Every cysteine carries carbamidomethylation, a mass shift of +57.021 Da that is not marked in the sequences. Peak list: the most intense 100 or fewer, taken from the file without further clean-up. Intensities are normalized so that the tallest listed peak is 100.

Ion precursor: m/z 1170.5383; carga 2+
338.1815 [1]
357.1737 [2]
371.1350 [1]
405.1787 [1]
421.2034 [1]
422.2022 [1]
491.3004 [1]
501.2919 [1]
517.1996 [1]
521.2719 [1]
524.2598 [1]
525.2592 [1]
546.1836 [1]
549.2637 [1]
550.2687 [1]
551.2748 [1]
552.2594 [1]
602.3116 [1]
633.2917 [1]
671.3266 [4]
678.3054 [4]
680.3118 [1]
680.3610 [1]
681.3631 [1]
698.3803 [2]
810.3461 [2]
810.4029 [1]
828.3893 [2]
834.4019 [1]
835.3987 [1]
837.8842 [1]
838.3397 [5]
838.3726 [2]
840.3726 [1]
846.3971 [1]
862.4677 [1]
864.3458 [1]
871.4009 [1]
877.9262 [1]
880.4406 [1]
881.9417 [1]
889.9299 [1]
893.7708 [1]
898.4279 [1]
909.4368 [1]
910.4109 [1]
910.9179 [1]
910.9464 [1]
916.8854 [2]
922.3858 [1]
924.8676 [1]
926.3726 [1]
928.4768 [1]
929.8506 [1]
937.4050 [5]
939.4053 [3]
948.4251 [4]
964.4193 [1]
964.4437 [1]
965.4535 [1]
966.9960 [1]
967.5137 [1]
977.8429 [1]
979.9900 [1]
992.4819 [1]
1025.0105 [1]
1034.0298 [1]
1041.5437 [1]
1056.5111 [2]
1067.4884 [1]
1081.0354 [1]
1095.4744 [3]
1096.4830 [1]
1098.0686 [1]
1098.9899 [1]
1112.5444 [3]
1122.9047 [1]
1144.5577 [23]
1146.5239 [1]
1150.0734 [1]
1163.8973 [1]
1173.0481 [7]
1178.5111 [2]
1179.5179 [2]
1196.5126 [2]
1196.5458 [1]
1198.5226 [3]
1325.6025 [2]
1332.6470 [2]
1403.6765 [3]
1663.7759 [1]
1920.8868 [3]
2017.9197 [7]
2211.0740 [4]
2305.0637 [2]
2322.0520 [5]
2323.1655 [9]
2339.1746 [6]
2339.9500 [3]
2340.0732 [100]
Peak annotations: 338.1815 y2 +YR; 524.2598 y3 +W; 671.3266 y4 +F; 834.4019 y5 +Y; 948.4251 y6 +N; 1144.5577 y8 +PV; 1332.6470 y10 +ST; 1403.6765 y11 +A; 421.2034 b4; 549.2637 b5 +Q; 678.3054 b6 +E; 838.3397 b7 +C; 937.4050 b8 +V; 1095.4744 b10 +AS; 1196.5126 b11 +T; 1178.5111 b11-H2O; 521.2719 a5; 810.3461 a7; 2340.0732 precursor; 357.1737 internal VQE; 1096.4830 b10 isotope; 1179.5179 b11-H2O isotope
Plausible peptides:
- TGYVQECVASTPVNYFWYR (0.99)
Elemental formula: C108H150N26O31S; Matched intensity: 58%; Backbone bonds with an ion: 13 of 18; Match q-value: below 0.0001; Residues the ladder does not order: T1-V4, P12-V13, Y18-R19

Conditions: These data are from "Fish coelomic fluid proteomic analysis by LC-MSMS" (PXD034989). enzyme=trypsin. The measurements were made on timsTOF Pro.